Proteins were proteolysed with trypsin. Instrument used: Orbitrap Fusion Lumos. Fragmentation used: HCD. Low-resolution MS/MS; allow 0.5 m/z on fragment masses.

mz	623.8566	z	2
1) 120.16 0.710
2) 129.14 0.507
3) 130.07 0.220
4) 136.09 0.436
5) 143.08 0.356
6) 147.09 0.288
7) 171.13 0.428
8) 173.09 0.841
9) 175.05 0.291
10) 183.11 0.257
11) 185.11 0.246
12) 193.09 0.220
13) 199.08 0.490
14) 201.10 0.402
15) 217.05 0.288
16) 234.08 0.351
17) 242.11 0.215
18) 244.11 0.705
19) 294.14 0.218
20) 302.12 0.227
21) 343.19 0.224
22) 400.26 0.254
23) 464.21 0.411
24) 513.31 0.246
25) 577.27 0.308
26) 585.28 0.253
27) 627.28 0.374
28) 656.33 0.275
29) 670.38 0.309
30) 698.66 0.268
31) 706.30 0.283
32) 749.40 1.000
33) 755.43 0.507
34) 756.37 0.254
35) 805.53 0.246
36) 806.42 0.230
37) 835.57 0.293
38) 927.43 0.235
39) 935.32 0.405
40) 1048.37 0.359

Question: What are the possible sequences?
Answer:
1. ATFD(cam)VTLVVPK (probable)

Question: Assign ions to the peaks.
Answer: Imm-F = 120.16; y1-H2O = 129.14; y1 = 147.09; b2 = 173.09; y2 = 244.11; b3-H2O = 302.12; y3 = 343.19; y8²⁺ or a4 = 464.21; y6 = 656.33; y7 = 755.43; y7 isotope = 756.37; y8 = 927.43

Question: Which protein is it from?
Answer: Aminopeptidase (A0A913YH94), residues 205 to 215.